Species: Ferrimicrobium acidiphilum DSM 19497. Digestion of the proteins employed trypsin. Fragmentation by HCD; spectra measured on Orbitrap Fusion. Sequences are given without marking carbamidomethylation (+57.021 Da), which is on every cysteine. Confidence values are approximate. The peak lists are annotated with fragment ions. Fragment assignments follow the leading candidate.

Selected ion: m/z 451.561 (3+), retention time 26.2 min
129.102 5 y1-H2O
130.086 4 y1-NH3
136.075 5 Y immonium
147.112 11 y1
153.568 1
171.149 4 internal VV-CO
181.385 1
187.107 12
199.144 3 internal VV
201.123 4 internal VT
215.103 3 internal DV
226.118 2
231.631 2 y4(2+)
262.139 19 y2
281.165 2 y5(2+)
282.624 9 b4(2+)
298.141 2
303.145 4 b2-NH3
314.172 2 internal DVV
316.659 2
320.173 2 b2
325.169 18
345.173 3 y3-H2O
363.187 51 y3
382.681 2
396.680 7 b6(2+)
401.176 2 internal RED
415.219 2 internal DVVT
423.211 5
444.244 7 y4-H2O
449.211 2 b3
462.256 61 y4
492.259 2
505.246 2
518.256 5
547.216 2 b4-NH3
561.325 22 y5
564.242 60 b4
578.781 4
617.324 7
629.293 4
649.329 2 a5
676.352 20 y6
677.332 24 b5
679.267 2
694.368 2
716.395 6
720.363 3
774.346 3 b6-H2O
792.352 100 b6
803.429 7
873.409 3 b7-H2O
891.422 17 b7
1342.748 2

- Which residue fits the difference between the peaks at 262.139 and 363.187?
  The interval measures 101.048 and matches threonine (T), residue mass 101.048.

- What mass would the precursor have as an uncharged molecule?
  Subtract 1.00728 from the m/z and multiply the result by 3: 1351.661 Da.

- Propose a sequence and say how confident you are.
  YREDLDVVTDK
How sure: 99%
Close rivals: none close
Further peaks fit a co-eluting peptide: VSVVDEVR, charge 2, m/z 451.75; its peaks: 187.107 [b2], 518.256 [y4], 617.324 [y5], 716.395 [y6], 803.429 [y7]